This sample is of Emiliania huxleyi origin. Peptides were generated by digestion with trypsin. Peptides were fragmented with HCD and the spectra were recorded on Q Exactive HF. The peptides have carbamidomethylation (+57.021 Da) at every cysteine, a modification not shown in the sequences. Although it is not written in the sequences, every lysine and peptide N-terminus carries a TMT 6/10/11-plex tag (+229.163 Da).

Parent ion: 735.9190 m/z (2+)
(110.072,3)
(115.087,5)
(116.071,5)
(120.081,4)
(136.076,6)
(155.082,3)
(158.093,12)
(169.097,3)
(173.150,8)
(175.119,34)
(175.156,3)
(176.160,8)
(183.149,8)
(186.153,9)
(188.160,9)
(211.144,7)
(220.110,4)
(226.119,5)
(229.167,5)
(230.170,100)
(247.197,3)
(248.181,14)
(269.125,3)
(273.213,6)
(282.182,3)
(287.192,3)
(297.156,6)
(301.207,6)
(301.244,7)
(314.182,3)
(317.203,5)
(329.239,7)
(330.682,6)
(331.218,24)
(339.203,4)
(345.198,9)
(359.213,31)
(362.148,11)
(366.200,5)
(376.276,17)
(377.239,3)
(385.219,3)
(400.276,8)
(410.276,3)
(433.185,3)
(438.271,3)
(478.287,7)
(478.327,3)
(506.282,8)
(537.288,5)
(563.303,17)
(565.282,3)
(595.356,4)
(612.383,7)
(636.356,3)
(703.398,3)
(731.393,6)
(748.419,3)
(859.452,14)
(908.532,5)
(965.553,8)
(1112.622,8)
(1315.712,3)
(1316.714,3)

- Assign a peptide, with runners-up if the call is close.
  EFGPAQPLAGVR
How sure: 99%

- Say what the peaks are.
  [(230.17, "intact tag"), (175.12, "y1"), (359.21, "b1"), (331.22, "a1"), (563.30, "b3"), (859.45, "b6"), (158.09, "y1-NH3"), (506.28, "b2"), (1112.62, "y11"), (965.55, "y10"), (612.38, "y6"), (478.29, "a2"), (731.39, "b5"), (297.16, "internal-PAQ"), (908.53, "y9"), (226.12, "internal-GPA"), (120.08, "imm(F)"), (339.20, "internal-QPL"), (595.36, "y6-NH3"), (282.18, "internal-PLA"), (703.40, "a5"), (385.22, "y4-NH3"), (438.27, "internal-PLAGV"), (314.18, "y3-NH3")]

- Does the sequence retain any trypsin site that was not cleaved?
  None.

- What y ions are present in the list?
  y1, y6, y9, y10 and y11.